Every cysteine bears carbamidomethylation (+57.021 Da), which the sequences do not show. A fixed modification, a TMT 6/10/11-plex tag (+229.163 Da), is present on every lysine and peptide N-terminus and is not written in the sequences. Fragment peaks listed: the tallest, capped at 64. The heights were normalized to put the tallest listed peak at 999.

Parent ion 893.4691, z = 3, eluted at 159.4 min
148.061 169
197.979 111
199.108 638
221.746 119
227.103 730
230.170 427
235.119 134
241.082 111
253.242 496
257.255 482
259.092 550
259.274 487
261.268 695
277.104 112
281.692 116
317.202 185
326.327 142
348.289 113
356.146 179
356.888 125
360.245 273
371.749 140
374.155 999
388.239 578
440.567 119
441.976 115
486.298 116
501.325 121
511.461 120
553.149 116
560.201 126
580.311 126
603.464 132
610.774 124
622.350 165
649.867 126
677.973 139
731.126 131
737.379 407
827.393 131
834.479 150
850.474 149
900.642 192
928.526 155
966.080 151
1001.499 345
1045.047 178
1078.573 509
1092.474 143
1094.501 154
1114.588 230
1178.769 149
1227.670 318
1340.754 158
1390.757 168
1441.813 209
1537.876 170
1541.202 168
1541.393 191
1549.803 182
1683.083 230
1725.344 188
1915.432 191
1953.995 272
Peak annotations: y1 (148.061) | whole tag (230.170) | y2-18 (259.092) | y2 (277.104) | b1 (317.202) | y3-18 (356.146) | a2 (360.245) | y3 (374.155) | b2 (388.239) | b4 (622.350) | b5 (737.379) | b8 (1078.573)
Match: SAPHDLIDKINDGELEVPEE
Estimated confidence: 0.90
Formula: C111[13C]8H190N26[15N]2O41
Precursor mass error: +0.1 ppm
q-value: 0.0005
Protein: Large ribosomal subunit protein uL11 (MGAL_10B088256, A0A8B6CEW5)
Residues whose order the peaks leave open: P3-H4, L6-D8, K9-V17

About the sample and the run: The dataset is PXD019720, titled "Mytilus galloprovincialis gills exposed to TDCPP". Sampled organism(s): Mytilus galloprovincialis. Recorded for this sample: run type: fraction series; material: gills; mixed conditions: control, solvent control (acetone) and TDCPP 10 µg/L at 7 and 28 days; extract: high pH reversed-phase peptide fraction; fraction: fraction 3. Proteins were digested with trypsin. Run on LTQ Orbitrap Elite.